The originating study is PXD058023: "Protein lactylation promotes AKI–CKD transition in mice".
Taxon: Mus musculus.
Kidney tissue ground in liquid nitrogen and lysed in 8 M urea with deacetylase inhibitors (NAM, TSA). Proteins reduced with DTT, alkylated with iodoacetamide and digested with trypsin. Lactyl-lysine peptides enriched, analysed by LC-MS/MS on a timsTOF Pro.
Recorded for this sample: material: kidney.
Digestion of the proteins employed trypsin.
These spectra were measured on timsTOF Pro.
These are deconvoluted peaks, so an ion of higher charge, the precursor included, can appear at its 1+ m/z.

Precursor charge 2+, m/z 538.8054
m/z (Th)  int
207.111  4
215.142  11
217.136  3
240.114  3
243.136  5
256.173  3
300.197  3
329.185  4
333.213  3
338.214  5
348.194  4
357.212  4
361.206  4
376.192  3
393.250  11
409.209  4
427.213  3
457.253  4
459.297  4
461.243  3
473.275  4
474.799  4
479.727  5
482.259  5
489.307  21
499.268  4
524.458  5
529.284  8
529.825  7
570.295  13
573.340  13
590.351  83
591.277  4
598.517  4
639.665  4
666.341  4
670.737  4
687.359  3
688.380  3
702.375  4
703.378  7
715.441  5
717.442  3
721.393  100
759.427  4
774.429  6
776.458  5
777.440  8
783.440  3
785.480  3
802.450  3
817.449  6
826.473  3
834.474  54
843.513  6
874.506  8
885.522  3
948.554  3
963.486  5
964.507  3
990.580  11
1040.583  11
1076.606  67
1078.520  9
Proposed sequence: ELLMTK(+86.04)QK
Estimated probability: 80%
Runners-up: ELLMTKQK(+86.04), probability 5%
The fragments leave the site open.
From protein: Rab GTPase-activating protein 1 (Rabgap1, A2AWA9)
What each peak is, taking the likeliest candidate:
721.393: y5
590.351: y4
1076.606: prec
834.474: y6
489.307: y3
573.340: y4-NH3
570.295: b5-H2O
215.142: a2
703.378: y5-H2O
817.449: y6-NH3
243.136: b2
338.214: b3-H2O
361.206: y5 2+
802.450: b6